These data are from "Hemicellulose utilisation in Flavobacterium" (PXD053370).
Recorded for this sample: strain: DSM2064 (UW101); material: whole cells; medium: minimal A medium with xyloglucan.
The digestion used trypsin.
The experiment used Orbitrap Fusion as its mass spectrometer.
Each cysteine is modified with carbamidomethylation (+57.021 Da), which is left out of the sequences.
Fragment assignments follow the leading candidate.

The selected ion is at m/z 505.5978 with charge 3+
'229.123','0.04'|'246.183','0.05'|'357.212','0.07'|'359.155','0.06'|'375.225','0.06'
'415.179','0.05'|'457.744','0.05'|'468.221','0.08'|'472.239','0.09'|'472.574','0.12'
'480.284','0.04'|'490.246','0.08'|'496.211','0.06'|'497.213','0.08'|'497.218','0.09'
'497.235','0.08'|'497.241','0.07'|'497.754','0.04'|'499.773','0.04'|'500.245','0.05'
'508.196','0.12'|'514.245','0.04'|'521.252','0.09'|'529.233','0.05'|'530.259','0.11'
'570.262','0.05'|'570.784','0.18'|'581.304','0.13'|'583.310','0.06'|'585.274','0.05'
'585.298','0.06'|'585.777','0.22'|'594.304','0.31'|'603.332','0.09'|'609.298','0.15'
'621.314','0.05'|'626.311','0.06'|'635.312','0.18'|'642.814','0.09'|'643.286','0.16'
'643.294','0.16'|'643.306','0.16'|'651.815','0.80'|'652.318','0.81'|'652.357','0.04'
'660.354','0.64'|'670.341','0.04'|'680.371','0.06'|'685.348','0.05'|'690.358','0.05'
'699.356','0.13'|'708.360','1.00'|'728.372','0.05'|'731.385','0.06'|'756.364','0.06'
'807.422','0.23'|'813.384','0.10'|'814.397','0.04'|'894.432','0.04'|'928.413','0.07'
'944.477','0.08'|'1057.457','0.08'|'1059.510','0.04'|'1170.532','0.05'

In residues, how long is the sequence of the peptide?
It has 13 residues.

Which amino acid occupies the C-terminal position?
Lysine, i.e. K.

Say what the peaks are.
y2 = 246.183; y3-H2O = 357.212; internal DKD = 359.155; y3 = 375.225; internal GLDE = 415.179; y4-H2O = 472.239; y12+++ = 472.574; y4 = 490.246; internal DKDH = 496.211; y9-H2O++ = 521.252; y9++ = 530.259; b10++ = 570.784; y10-H2O++ = 585.298; y10++ = 594.304; y5 = 603.332; b11-H2O++ = 626.311; b11++ = 635.312; y11-H2O++ = 642.814; y11-NH3++ = 643.306; y11++ = 651.815; y11++ iso1 = 652.318; y6 = 660.354; a6 = 680.371; b6-H2O = 690.358; y12-H2O++ = 699.356; b6 = 708.360; y7 = 807.422; b8-H2O = 894.432; y8 = 944.477; y9 = 1059.510

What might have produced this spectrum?
1) VLDKDHFGLDEVK (high)